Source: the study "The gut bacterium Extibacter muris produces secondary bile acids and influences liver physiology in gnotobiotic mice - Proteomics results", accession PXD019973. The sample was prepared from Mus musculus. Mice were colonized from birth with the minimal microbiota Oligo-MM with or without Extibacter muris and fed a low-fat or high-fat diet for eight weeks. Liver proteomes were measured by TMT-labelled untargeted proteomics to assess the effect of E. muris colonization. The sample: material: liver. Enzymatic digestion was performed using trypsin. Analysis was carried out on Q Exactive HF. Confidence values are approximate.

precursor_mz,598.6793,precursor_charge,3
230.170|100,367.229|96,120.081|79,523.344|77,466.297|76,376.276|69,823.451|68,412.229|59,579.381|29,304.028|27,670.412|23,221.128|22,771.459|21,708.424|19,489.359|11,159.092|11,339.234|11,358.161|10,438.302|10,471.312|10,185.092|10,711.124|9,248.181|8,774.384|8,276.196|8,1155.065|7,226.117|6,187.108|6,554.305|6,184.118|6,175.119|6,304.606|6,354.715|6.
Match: (tmt)-HVLEDVTTFFK(tmt)
Confidence: high, 99%
Mods: a TMT 6/10/11-plex tag on the N-terminus and a TMT 6/10/11-plex tag on K11 | Formula: C79[13C]8H134N16[15N]2O22 | Calculated monoisotopic mass: 1793.0129 Da | Intensity explained: 83% | Bonds covered: 9 of 10 | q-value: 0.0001 | Protein's organism: Mus musculus | Measured neutral mass: 1793.016 Da | Residues whose order the peaks leave open: V6-T7
Explained peaks: immonium F = 120.081 | b1++ = 184.118 | whole tag = 230.170 | a1 = 339.234 | b4++ = 354.715 | int(LED) = 358.161 | b1 = 367.229 | y1 = 376.276 | b5++ = 412.229 | a2 = 438.302 | b2 = 466.297 | y2 = 523.344 | b3 = 579.381 | y3 = 670.412 | b4 = 708.424 | y4 = 771.459 | b5 = 823.451